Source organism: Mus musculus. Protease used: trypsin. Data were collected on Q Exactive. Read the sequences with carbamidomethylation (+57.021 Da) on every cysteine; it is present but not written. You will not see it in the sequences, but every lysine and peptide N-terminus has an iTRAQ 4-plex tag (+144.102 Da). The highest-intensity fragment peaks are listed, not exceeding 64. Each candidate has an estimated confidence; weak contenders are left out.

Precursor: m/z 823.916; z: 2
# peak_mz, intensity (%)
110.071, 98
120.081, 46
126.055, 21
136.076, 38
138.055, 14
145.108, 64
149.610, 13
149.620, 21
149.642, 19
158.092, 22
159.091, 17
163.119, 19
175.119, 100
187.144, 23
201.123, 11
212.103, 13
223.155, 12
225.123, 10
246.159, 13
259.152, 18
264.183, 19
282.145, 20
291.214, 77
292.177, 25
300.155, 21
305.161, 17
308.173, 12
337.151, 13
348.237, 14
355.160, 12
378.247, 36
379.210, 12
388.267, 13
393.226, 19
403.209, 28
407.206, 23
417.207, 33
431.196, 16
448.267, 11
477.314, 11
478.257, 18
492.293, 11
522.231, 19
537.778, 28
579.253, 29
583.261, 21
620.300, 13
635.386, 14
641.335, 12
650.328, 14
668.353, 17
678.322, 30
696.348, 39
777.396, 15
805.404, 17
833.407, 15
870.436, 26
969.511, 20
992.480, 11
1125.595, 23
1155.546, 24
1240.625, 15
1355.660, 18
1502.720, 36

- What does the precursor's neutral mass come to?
  Subtract 1.00728 from the m/z and multiply the result by 2: 1645.817 Da.

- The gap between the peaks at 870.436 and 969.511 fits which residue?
  With a residue mass of 99.068, valine (V) matches the gap of 99.075.

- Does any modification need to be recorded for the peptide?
  Modifications to report: none.

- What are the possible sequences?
  - FDDGVVHLCWVR | 0.99

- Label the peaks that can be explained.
  110.071 [Imm-H], 120.081 [Imm-F], 145.108 [intact tag], 158.092 [y1-NH3], 159.091 [Imm-W], 175.119 [y1], 264.183 [a1], 292.177 [b1], 379.210 [a2], 393.226 [int. GVVH], 407.206 [b2], 522.231 [b3], 579.253 [b4], 620.300 [y4], 650.328 [a5], 678.322 [b5], 777.396 [b6], 870.436 [y6], 969.511 [y7], 1125.595 [y9], 1240.625 [y10], 1355.660 [y11]

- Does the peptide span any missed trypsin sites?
  None.

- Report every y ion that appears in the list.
  y1, y4, y6, y7, y9, y10 and y11.